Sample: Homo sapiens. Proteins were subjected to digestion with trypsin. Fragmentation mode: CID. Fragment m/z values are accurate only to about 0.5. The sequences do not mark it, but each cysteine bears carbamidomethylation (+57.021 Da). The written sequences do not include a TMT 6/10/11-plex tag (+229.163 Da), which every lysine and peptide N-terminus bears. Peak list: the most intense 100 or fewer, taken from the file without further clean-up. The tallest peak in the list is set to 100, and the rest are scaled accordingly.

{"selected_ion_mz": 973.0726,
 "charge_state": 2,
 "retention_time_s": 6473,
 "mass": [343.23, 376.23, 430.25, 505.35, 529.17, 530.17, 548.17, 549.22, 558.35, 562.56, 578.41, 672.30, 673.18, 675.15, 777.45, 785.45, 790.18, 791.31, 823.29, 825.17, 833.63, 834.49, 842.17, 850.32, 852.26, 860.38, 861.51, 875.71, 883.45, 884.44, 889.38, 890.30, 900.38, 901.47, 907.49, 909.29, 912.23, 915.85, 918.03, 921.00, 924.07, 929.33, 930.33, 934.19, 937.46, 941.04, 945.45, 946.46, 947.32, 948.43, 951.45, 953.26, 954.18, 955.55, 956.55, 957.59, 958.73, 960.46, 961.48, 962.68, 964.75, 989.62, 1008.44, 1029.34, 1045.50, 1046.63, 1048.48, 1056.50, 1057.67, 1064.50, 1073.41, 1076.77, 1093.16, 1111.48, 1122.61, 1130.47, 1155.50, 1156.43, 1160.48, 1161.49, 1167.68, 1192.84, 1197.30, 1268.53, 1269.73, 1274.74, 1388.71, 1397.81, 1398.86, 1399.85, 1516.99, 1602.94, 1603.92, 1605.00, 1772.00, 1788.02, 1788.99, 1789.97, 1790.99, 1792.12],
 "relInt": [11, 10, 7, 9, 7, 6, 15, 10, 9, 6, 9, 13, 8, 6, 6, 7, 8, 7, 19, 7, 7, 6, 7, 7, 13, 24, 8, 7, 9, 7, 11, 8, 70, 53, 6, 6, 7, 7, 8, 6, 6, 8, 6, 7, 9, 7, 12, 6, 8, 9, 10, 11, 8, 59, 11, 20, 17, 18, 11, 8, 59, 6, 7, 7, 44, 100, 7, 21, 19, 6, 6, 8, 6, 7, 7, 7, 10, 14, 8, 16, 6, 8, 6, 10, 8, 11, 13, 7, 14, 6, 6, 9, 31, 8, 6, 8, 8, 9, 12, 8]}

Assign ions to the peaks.
- 343.23: b1
- 430.25: b2
- 548.17: y4
- 558.35: b3
- 672.30: b4
- 785.45: b5
- 883.45: b6-NH3
- 889.38: y7
- 900.38: b6
- 957.59: b7
- 1045.50: y9
- 1056.50: b8
- 1155.50: b9
- 1160.48: y10
- 1268.53: b10
- 1397.81: b11
- 1602.94: y14

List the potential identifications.
LSQNLDGVVIELLFR
Match confidence: 99%